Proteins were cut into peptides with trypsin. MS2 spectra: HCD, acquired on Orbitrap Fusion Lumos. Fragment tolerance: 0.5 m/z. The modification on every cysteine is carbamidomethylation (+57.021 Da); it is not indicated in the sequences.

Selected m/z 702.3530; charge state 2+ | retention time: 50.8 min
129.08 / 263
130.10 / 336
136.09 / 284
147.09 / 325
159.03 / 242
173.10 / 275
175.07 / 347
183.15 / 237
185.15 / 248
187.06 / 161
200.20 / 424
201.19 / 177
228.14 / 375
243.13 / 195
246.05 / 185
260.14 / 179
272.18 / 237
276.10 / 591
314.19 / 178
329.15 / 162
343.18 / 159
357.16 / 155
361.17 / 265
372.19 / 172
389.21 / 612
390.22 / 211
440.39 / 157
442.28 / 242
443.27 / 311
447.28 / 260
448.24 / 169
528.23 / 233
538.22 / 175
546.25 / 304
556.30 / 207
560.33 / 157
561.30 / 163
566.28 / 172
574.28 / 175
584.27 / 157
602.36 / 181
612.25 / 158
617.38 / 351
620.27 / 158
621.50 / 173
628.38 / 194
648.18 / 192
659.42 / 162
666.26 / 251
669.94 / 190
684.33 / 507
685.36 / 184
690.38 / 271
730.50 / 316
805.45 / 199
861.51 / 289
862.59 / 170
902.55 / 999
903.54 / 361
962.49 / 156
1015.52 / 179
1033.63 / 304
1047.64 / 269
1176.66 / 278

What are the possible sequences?
NLEDAMIAVGGSAR
Probability correct: 99%

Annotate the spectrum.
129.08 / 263 [none]
130.10 / 336 [none]
136.09 / 284 [none]
147.09 / 325 [none]
159.03 / 242 [none]
173.10 / 275 [none]
175.07 / 347 [y1]
183.15 / 237 [none]
185.15 / 248 [none]
187.06 / 161 [none]
200.20 / 424 [a2]
201.19 / 177 [none]
228.14 / 375 [b2]
243.13 / 195 [none]
246.05 / 185 [y2]
260.14 / 179 [none]
272.18 / 237 [none]
276.10 / 591 [none]
314.19 / 178 [none]
329.15 / 162 [a3]
343.18 / 159 [none]
357.16 / 155 [b3]
361.17 / 265 [none]
372.19 / 172 [y4-H2O]
389.21 / 612 [none]
390.22 / 211 [y4]
440.39 / 157 [none]
442.28 / 242 [none]
443.27 / 311 [none]
447.28 / 260 [y5]
448.24 / 169 [none]
528.23 / 233 [none]
538.22 / 175 [none]
546.25 / 304 [y6]
556.30 / 207 [none]
560.33 / 157 [none]
561.30 / 163 [none]
566.28 / 172 [none]
574.28 / 175 [none]
584.27 / 157 [none]
602.36 / 181 [none]
612.25 / 158 [none]
617.38 / 351 [y7]
620.27 / 158 [none]
621.50 / 173 [none]
628.38 / 194 [none]
648.18 / 192 [none]
659.42 / 162 [none]
666.26 / 251 [none]
669.94 / 190 [none]
684.33 / 507 [none]
685.36 / 184 [none]
690.38 / 271 [none]
730.50 / 316 [y8]
805.45 / 199 [none]
861.51 / 289 [y9]
862.59 / 170 [y9 M+1]
902.55 / 999 [none]
903.54 / 361 [none]
962.49 / 156 [none]
1015.52 / 179 [none]
1033.63 / 304 [none]
1047.64 / 269 [y11]
1176.66 / 278 [y12]